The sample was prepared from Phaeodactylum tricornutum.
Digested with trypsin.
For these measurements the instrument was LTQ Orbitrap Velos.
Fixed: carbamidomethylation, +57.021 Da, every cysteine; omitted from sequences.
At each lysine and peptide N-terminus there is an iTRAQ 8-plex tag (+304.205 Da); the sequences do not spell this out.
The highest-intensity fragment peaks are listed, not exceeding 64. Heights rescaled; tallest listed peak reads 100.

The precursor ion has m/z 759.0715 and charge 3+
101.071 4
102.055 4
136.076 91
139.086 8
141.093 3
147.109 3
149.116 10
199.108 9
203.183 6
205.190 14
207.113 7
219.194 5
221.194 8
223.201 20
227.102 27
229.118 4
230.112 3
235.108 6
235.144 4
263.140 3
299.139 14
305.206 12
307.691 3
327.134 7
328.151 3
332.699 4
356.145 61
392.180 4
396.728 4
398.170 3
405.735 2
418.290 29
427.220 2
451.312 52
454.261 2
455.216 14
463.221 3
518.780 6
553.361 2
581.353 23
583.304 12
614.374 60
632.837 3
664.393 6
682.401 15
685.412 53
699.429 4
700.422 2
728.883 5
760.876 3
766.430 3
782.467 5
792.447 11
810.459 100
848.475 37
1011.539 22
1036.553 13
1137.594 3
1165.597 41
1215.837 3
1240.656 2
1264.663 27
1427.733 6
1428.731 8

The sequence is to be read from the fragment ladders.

The 3+ precursor ion, m/z 759.0715, has neutral mass 2274.193 Da.

Starting from water plus a proton (19.018), the y series reads from the C-terminus:
y1 451.312: +432.294 = K(+304.21)
y2 614.374: +163.062 = Y
y3 685.412: +71.038 = A
y4 848.475: +163.063 = Y
y5 1011.539: +163.064 = Y
Step from the final y ion to the whole peptide (MH+): 1263.66 = residues not identified by this step

b ladder, read from the N-terminal end, beginning with a proton (1.007):
b1 418.290: +417.283 = L/I with the terminal +304.21
b2 581.353: +163.063 = Y
b3 682.401: +101.048 = T
b4 810.459: +128.058 = Q
b6 1036.553: +226.094 = maybe E + P; order not shown
b7 1165.597: +129.044 = E
b8 1264.663: +99.066 = V
b9 1427.733: +163.070 = Y

So far the sequence reads LYTQ(226.094 Da)EVYYAYK, with masses in place of the unread parts. Each L may be isoleucine.

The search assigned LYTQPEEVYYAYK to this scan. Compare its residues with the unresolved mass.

- PE: calculated 226.095, observed 226.094
Total: 2274.203 Da calculated, 2274.193 Da from the precursor.

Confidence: 99%
Explained peaks:
101.071: immonium Q
102.055: immonium E
136.076: immonium Y
199.108: int(PE-CO)
227.102: int(PE)
229.118: int(EV)
230.112: int(TQ)
307.691: y2^2
356.145: int(PEE)
392.180: int(EVY)
398.170: int(YYA)
418.290: b1
451.312: y1
553.361: a2
581.353: b2
614.374: y2
664.393: b3-H2O
682.401: b3
685.412: y3
782.467: a4
792.447: b4-H2O
810.459: b4
848.475: y4
1011.539: y5
1036.553: b6
1137.594: a7
1165.597: b7
1264.663: b8
1427.733: b9
1428.731: b9+i